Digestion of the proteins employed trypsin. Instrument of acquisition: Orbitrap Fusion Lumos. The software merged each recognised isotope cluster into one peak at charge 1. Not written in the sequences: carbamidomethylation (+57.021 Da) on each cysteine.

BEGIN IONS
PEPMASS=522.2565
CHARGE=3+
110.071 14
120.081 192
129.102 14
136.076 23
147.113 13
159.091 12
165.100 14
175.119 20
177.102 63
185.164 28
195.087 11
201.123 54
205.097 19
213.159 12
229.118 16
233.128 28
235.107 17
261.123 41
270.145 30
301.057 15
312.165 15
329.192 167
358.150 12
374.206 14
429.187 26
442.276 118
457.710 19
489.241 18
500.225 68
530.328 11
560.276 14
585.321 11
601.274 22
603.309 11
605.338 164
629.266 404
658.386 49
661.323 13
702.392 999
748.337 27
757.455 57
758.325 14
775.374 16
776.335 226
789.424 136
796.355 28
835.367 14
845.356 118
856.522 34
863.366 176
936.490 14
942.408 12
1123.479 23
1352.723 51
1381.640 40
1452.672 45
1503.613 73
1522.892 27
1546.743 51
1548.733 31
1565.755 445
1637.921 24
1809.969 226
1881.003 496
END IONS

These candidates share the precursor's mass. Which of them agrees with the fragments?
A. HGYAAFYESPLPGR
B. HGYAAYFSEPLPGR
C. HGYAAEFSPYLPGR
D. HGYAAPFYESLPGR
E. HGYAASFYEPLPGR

Option C: HGYAAEFSPYLPGR. Matching the b and y ions to the spectrum gives 9 for A, 9 for B, 16 for C, 9 for D and 9 for E.

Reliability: 99%
Peak labels: 175.119: y1 | 329.192: y3 | 165.100: y3^2+ | 442.276: y4 | 605.338: y5 | 702.392: y6 | 789.424: y7 | 936.490: y8 | 195.087: b2 | 358.150: b3 | 429.187: b4 | 500.225: b5 | 629.266: b6 | 776.335: b7 | 863.366: b8 | 1123.479: b10 | 312.165: y3-NH3 | 560.276: y10-NH3^2+ | 758.325: b7-H2O | 845.356: b8-H2O | 942.408: b9-H2O | 601.274: a6 | 748.337: a7 | 835.367: a8 | 233.128: internal PY-CO | 235.107: internal YA | 261.123: internal PY | 374.206: internal PYL | 110.071: imm(H) | 120.081: imm(F) | 136.076: imm(Y)